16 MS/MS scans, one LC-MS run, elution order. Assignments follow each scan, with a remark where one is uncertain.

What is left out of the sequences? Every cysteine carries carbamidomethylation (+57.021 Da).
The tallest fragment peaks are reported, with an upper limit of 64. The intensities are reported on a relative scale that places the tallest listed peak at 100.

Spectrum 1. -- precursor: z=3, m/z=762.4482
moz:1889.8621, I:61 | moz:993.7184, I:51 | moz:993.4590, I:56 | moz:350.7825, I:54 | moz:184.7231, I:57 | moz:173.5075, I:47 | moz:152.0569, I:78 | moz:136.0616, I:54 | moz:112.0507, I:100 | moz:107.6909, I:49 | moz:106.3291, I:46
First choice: no confident match
Neutral mass: 2284.323 Da

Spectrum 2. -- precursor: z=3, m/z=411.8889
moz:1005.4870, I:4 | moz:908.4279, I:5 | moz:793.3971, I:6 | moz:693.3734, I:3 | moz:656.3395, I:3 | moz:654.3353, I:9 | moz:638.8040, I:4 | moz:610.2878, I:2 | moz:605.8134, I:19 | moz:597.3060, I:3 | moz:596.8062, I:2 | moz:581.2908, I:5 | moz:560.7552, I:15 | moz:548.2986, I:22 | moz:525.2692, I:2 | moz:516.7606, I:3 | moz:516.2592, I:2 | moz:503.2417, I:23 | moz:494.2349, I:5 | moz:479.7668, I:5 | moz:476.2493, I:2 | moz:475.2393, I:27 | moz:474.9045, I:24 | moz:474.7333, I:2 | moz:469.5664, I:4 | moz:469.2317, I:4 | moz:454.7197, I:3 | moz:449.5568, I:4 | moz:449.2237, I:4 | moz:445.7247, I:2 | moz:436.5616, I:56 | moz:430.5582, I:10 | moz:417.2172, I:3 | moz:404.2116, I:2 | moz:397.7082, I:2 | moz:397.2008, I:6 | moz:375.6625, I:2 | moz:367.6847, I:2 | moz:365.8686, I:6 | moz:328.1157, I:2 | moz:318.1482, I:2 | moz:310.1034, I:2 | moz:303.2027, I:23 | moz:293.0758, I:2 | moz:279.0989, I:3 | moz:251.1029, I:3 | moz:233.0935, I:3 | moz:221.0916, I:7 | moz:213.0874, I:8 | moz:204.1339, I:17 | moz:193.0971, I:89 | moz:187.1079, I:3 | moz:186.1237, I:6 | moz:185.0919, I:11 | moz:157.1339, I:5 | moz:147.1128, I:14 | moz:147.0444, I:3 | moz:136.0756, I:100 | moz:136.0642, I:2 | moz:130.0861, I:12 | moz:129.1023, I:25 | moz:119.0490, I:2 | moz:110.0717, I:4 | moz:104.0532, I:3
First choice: unknown
Neutral mass: 1232.645 Da

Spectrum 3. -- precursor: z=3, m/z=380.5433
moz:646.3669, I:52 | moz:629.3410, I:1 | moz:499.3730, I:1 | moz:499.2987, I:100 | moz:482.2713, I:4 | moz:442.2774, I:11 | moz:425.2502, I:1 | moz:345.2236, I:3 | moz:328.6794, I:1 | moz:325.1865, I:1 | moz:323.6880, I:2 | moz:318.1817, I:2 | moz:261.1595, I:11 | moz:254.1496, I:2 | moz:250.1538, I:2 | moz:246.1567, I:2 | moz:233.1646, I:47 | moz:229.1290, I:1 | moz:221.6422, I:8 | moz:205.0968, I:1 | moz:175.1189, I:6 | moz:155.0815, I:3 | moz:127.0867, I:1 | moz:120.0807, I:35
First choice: not identified
Neutral mass: 1138.608 Da
Several fragments fit a peptide of similar m/z: IFGPVAR (2+, m/z 380.23): y1 175.1189, y2 246.1567, b2 261.1595, b3 318.1817, y3 345.2236, y4 442.2774, y5 499.2987, y6 646.3669

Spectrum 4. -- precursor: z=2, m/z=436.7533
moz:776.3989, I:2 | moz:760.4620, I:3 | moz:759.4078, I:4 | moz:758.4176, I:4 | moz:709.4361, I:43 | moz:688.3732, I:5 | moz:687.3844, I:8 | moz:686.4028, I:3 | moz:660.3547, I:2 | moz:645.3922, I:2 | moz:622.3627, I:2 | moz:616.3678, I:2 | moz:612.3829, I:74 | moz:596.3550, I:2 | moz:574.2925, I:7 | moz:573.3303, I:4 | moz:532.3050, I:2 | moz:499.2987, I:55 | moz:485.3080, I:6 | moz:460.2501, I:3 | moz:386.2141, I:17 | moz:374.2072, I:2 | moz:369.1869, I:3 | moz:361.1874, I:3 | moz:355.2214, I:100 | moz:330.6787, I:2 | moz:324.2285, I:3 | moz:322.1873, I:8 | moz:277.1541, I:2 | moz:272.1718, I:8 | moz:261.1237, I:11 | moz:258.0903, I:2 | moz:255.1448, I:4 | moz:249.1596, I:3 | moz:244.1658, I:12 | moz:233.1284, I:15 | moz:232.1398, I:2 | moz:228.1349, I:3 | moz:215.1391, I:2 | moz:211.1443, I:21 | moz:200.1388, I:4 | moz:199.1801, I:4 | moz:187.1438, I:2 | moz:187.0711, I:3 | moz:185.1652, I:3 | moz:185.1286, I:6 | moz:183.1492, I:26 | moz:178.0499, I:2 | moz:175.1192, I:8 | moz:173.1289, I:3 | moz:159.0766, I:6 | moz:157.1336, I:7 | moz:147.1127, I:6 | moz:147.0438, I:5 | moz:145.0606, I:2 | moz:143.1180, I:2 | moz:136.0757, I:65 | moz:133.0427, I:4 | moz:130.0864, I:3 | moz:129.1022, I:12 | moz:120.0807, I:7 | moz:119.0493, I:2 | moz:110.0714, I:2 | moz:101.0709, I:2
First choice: YPLINPR
ID confidence: 0.95
Explained intensity: 72% | Backbone bonds with an ion: 6 of 6 | Neutral mass: 871.492 Da
Annotation:
ion	m/z
imm(Y)	136.0757
y1	175.1192
internal-PL-CO	183.1492
internal-IN-CO	200.1388
internal-PL	211.1443
internal-IN	228.1349
a2	233.1284
y2-NH3	255.1448
b2	261.1237
y2	272.1718
internal-PLI	324.2285
y6++	355.2214
y3-NH3	369.1869
b3	374.2072
y3	386.2141
y4	499.2987
y5	612.3829
y6	709.4361

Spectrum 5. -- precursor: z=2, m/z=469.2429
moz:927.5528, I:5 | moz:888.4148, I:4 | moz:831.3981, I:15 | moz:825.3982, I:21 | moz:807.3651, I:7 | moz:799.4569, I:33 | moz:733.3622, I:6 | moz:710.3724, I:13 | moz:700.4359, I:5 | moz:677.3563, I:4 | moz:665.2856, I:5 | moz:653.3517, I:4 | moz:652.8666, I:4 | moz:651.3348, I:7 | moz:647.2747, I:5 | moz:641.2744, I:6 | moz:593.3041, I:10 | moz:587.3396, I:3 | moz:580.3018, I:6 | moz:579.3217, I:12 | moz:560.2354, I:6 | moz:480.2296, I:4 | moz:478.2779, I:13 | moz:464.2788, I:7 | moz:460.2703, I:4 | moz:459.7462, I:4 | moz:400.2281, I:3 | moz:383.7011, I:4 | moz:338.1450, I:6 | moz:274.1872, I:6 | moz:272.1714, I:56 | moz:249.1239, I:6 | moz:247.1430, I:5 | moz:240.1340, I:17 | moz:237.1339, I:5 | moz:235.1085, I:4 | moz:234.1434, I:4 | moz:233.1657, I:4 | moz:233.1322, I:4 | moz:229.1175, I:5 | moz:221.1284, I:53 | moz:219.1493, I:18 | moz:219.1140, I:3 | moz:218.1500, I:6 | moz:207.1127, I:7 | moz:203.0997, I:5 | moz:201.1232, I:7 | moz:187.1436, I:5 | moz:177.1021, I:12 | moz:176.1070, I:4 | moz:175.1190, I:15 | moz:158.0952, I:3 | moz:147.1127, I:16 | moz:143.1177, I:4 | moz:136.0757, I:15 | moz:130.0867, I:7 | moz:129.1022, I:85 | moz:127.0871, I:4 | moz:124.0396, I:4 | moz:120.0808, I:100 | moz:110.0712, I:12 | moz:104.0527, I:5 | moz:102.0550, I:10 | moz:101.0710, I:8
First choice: no reliable match
Neutral mass: 936.471 Da

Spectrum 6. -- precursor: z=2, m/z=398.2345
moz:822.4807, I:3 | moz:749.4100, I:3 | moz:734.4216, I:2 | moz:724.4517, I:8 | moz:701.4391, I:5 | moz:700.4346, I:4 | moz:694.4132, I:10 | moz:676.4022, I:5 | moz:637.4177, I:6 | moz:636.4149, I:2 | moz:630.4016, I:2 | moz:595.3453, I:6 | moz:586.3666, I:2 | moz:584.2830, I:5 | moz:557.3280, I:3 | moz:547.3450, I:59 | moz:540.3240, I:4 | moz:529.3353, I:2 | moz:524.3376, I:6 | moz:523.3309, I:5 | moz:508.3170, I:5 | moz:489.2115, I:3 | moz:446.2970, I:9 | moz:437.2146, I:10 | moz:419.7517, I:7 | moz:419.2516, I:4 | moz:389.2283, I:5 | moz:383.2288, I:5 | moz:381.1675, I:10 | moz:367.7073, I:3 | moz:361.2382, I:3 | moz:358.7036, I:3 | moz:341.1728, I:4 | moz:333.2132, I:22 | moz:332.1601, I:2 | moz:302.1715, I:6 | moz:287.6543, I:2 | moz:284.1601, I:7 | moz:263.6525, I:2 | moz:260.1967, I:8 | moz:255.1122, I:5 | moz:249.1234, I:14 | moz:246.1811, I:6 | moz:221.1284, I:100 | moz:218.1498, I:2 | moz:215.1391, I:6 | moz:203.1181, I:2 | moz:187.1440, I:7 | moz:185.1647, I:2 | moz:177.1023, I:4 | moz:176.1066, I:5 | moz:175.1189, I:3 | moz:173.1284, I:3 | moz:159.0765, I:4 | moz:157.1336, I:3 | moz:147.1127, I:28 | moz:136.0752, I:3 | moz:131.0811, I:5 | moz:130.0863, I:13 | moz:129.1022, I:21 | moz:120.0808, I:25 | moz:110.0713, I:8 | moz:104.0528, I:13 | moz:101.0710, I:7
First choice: TFTISVK
ID confidence: 0.95
Explained intensity: 61% | Backbone bonds with an ion: 6 of 6 | Neutral mass: 794.454 Da
Annotation:
ion	m/z
imm(F)	120.0808
y1-H2O	129.1022
y1-NH3	130.0863
y1	147.1127
y4-NH3++	215.1391
a2	221.1284
y2	246.1811
b2	249.1234
internal-TIS-H2O	284.1601
internal-TIS	302.1715
b3-H2O	332.1601
y3	333.2132
precursor-H2O++	389.2283
y4	446.2970
y5-H2O	529.3353
y5	547.3450
y6-H2O	676.4022
y6	694.4132

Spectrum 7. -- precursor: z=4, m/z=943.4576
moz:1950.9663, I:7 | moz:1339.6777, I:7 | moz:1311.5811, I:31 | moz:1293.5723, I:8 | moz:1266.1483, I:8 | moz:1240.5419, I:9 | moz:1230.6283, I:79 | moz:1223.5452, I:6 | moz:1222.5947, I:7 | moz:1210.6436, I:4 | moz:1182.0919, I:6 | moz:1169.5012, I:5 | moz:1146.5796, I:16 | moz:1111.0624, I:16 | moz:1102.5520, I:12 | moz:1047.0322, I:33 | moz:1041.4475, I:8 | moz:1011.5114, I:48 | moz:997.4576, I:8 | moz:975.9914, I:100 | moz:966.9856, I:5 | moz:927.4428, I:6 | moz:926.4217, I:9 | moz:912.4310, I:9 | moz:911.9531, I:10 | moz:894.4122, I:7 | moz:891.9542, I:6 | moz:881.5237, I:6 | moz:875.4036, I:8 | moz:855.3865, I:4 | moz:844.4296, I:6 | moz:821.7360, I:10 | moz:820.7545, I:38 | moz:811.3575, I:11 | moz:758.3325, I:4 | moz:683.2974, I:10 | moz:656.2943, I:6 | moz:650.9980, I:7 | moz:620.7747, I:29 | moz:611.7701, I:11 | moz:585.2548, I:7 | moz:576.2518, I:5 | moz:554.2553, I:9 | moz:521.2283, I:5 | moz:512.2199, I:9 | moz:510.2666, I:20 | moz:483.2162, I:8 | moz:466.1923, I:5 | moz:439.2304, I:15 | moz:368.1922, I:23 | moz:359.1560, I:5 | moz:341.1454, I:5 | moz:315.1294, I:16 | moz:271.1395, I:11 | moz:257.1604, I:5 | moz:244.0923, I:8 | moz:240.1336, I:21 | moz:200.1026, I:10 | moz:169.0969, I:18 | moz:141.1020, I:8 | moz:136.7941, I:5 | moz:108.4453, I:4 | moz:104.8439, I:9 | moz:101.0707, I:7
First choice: no confident match
Neutral mass: 3769.801 Da

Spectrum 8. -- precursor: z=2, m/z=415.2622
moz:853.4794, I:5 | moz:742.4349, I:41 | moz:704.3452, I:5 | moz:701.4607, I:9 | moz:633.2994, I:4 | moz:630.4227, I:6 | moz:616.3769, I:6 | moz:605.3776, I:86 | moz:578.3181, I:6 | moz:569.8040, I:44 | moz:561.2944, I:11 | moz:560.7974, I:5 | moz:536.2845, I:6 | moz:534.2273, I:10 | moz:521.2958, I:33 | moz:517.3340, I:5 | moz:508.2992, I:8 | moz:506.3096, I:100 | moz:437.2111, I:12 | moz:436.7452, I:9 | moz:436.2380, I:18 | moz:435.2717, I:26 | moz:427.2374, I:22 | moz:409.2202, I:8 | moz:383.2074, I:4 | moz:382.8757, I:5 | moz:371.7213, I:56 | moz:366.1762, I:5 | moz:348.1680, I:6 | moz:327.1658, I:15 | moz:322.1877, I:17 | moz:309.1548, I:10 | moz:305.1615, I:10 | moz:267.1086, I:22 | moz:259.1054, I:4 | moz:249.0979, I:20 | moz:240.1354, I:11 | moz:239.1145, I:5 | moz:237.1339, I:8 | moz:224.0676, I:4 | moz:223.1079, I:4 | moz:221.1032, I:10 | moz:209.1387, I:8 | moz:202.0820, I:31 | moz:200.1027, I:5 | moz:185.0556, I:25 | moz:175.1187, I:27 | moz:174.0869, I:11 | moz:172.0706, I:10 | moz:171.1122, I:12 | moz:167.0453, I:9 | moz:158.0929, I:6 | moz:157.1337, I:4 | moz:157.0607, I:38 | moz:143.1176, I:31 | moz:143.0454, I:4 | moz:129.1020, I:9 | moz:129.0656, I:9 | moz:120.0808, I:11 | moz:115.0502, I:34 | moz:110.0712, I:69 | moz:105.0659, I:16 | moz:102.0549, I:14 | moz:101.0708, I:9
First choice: no confident match
Neutral mass: 828.510 Da
Several fragments fit a peptide of similar m/z: SNGLEHVALFR (3+, m/z 414.89): y1 175.1187, b2 202.0820, b3 259.1054, y2 322.1877, y3 435.2717, y4 506.3096, y5 605.3776, y6 742.4349

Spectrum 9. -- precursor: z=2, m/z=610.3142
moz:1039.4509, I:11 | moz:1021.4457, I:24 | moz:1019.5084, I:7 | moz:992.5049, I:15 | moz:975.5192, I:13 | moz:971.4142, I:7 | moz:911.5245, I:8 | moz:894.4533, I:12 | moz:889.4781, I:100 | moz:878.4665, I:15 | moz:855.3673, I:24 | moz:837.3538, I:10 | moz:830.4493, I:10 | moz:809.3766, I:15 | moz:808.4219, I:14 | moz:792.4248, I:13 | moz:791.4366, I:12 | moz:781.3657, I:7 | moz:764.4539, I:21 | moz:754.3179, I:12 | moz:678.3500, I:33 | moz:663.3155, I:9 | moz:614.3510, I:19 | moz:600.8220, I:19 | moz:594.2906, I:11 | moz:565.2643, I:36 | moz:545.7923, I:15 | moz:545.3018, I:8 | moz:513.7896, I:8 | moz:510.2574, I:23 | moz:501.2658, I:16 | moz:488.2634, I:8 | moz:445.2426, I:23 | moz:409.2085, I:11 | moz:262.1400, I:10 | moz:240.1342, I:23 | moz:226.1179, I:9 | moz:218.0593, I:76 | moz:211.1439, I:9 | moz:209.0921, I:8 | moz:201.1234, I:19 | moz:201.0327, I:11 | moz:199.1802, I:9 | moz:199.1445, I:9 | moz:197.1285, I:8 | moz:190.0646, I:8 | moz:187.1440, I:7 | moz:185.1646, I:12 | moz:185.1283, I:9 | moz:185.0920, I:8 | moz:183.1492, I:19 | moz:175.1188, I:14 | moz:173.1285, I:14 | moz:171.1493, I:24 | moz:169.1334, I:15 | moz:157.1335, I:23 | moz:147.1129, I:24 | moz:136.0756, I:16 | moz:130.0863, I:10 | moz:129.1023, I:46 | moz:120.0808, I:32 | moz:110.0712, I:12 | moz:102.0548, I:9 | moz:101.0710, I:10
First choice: GCIPGSTITWK
ID confidence: 0.70
Other possibilities: other (0.30)
Neutral mass: 1218.614 Da
Annotation:
ion	m/z
y1-H2O	129.1023
y1-NH3	130.0863
y1	147.1129
a2	190.0646
b2	218.0593
y8++	445.2426
y7	792.4248
y8	889.4781
Probably co-isolated: VVEHECTPSILGM(ox)VDK (3+, m/z 610.63): b2 199.1445, y2 262.1400, y5 565.2643, b5 594.2906, y6 678.3500, b6 754.3179, y7 791.4366, b7 855.3673, y8 878.4665, y9 975.5192, b9 1039.4509

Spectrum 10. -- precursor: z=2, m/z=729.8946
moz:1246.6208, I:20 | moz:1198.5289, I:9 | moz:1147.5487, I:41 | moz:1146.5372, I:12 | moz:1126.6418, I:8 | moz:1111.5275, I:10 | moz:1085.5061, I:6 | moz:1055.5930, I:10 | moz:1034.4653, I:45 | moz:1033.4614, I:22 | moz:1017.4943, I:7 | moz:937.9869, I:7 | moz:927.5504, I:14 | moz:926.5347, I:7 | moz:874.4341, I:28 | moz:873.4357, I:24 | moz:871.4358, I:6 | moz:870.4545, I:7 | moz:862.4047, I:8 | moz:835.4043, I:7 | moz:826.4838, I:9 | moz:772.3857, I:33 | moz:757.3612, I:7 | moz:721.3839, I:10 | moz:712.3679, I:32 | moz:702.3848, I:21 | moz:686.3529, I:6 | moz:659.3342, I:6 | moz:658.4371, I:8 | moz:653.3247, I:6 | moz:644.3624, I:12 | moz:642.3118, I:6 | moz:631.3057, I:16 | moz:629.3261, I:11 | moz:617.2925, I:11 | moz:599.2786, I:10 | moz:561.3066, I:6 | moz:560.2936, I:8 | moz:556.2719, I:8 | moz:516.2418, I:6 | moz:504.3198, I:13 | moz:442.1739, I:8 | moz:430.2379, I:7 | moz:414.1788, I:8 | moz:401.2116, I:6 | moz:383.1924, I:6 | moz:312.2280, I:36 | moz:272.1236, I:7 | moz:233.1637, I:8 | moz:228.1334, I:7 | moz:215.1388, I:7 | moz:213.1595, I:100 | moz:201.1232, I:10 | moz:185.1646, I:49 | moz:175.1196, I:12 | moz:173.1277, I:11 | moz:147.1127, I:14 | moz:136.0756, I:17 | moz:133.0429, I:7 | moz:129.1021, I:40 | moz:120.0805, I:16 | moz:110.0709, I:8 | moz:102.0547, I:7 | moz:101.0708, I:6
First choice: VLVLCTPDAEAAAK selected as M+1
ID confidence: 0.85
Other possibilities: other (0.15)
Explained intensity: 51% | Backbone bonds with an ion: 6 of 13 | Neutral mass: 1457.775 Da (M+1 peak)
Annotation:
ion	m/z
imm(E)	102.0547
y1-H2O	129.1021
imm(C(cam))	133.0429
y1	147.1127
a2	185.1646
y2-NH3	201.1232
b2	213.1595
internal-AEA	272.1236
b3	312.2280
y8	772.3857
y9	873.4357
y9 M+1	874.4341
y10	1033.4614
y10 M+1	1034.4653
y11	1146.5372
y11 M+1	1147.5487

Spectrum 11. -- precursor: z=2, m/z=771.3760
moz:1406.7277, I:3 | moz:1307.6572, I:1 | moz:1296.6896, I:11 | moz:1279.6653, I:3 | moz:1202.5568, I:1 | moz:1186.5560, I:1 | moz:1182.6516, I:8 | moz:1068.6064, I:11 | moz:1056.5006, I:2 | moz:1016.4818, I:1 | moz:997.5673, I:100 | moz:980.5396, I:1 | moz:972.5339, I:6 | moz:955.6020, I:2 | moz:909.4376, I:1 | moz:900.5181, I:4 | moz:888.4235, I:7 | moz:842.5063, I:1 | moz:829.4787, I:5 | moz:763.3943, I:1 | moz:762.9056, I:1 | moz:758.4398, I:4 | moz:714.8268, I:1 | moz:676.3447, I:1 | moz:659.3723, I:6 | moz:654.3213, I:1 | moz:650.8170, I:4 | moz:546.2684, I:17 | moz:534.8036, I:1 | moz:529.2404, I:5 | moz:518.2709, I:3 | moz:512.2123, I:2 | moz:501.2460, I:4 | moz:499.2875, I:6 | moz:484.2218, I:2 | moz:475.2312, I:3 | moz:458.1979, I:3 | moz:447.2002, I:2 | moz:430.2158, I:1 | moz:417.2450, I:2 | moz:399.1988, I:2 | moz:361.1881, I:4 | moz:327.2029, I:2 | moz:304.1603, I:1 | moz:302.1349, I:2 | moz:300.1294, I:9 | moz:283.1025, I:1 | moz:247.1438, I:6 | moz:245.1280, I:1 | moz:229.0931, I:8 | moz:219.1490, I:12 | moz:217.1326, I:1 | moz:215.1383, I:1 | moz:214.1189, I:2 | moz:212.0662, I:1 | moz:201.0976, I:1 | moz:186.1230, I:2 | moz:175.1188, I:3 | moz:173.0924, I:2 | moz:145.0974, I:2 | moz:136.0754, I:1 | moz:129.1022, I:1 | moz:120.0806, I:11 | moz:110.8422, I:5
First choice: LPEWQPDFGPAER
ID confidence: 0.75
Other possibilities: other (0.25)
Neutral mass: 1540.737 Da
Annotation:
ion	m/z
imm(F)	120.0806
y1	175.1188
y2	304.1603
b5	654.3213
y6	676.3447
y12++	714.8268
y8	888.4235
y9	1016.4818
y10	1202.5568
Probably co-isolated: FVNNAPAAVLELER (2+, m/z 771.92): b2 247.1438, b3 361.1881, y3 417.2450, b4 475.2312, b5 546.2684, y5 659.3723, y6 758.4398, y7 829.4787, y8 900.5181, y9 997.5673, y10 1068.6064, y11 1182.6516, y12 1296.6896

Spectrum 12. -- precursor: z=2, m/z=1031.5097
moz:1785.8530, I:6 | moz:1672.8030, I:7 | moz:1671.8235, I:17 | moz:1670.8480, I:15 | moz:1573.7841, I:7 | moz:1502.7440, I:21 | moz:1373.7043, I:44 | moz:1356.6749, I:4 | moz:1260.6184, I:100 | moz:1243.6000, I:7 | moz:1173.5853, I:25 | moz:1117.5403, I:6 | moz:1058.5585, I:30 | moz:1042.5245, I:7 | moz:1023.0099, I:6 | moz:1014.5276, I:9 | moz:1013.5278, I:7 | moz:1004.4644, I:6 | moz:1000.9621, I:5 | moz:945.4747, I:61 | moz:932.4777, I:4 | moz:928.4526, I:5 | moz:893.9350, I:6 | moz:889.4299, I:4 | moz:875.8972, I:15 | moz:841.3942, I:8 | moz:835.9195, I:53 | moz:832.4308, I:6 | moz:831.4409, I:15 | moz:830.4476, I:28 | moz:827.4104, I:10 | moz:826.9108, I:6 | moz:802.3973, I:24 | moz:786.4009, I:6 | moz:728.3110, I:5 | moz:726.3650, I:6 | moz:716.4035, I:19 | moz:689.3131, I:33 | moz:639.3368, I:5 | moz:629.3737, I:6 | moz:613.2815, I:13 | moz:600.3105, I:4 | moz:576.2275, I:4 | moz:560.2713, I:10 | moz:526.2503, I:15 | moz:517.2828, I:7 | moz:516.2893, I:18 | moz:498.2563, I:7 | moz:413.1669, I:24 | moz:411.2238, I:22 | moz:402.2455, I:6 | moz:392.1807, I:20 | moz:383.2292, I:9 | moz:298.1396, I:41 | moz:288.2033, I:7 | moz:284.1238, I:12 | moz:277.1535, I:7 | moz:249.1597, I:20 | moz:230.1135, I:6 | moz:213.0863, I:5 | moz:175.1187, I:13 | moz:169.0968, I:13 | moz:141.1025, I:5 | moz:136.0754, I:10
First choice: no confident match
Neutral mass: 2061.005 Da

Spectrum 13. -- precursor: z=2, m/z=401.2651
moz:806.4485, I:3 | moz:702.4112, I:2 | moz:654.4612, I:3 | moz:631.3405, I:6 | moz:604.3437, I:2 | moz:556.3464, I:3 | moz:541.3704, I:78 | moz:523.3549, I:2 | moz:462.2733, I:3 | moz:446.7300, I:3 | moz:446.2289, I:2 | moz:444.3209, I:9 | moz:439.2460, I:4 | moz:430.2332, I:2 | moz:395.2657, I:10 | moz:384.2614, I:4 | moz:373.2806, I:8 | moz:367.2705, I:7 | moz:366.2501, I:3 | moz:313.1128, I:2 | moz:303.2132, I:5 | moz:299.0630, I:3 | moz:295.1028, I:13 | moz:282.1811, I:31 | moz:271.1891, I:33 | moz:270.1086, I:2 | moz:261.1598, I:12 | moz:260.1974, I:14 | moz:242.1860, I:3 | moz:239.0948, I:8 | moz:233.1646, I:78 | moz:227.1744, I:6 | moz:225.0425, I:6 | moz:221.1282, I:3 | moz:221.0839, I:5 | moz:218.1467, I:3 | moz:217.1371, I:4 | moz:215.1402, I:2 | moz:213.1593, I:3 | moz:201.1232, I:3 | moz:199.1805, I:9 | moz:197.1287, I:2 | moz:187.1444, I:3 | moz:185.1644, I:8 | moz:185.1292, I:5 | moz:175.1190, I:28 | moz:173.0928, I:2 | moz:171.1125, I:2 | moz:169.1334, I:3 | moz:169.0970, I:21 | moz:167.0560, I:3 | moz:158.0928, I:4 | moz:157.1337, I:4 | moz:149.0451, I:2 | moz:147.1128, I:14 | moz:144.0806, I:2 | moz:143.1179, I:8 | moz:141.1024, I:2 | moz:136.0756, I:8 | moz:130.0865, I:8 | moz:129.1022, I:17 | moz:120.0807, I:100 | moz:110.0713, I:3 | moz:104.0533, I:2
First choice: FLPAILK
ID confidence: 0.95
Explained intensity: 71% | Backbone bonds with an ion: 6 of 6 | Neutral mass: 800.516 Da
Annotation:
ion	m/z
imm(F)	120.0807
y1-H2O	129.1022
y1-NH3	130.0865
internal-PA-CO	141.1024
y1	147.1128
internal-AI-CO	157.1337
internal-PA	169.0970
internal-AI	185.1292
internal-IL-CO	199.1805
internal-IL	227.1744
a2	233.1646
y2-H2O	242.1860
y2	260.1974
b2	261.1598
y5++	271.1891
internal-LPA	282.1811
y3	373.2806
internal-LPAI	395.2657
y4	444.3209
y5	541.3704
y6	654.4612

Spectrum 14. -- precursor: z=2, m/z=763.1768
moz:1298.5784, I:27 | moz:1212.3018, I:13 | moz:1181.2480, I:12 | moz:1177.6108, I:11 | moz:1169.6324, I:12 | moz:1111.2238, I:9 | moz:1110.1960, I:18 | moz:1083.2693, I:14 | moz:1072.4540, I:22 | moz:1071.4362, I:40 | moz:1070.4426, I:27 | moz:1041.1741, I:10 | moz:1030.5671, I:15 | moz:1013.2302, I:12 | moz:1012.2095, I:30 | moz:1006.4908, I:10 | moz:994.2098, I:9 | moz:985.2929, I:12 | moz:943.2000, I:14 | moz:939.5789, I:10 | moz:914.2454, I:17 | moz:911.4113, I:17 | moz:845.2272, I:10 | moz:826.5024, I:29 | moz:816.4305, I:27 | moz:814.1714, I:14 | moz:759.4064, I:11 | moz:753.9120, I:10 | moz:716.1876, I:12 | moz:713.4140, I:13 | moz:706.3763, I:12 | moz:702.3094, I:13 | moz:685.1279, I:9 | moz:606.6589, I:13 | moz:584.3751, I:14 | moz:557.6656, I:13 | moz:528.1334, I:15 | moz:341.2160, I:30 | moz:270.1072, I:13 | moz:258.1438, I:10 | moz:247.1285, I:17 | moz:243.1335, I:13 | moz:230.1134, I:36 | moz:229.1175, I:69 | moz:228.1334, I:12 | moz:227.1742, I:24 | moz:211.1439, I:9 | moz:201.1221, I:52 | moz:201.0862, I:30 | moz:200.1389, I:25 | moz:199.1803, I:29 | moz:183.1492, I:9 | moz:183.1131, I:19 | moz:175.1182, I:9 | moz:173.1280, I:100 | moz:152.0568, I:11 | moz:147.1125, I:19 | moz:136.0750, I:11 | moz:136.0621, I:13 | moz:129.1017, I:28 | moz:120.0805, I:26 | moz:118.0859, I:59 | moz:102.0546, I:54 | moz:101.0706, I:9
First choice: no confident match
Neutral mass: 1524.339 Da

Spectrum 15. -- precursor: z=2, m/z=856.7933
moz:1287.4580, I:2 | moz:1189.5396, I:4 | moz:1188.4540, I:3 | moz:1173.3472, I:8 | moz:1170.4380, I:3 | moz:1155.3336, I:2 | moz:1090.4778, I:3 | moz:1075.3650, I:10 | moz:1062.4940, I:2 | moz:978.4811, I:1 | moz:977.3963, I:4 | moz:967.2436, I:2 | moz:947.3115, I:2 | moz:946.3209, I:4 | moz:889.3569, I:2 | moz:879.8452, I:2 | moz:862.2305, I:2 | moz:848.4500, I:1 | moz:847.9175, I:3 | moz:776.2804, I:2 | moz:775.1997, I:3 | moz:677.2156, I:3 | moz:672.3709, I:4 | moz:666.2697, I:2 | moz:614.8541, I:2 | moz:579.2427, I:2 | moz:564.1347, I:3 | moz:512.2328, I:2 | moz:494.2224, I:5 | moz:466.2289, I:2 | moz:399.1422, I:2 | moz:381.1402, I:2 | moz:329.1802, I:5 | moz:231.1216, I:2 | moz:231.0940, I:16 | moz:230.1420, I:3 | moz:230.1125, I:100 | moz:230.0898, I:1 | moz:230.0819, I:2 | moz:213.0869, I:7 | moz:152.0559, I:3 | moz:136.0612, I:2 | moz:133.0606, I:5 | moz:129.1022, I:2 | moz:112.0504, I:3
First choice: none found
Neutral mass: 1711.572 Da

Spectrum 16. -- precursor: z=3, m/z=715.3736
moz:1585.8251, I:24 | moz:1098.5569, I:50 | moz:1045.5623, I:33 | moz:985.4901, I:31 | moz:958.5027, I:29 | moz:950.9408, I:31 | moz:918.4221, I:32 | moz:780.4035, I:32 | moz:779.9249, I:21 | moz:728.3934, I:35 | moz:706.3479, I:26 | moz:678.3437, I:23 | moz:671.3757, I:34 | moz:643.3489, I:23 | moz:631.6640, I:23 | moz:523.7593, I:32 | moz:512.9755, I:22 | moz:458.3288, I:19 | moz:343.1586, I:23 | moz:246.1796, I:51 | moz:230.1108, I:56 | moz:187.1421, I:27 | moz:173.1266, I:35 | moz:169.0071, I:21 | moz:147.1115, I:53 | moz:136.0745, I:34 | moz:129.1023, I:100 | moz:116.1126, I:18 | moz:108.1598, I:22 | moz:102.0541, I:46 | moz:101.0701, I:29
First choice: unassigned
Neutral mass: 2143.099 Da

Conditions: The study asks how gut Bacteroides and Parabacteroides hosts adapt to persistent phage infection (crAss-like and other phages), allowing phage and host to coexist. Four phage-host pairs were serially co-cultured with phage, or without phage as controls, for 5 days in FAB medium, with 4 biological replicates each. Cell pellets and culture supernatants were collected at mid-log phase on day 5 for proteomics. Peptides were generated by digestion with trypsin. The spectra come from Orbitrap Exploris 480, and fragmentation was by HCD.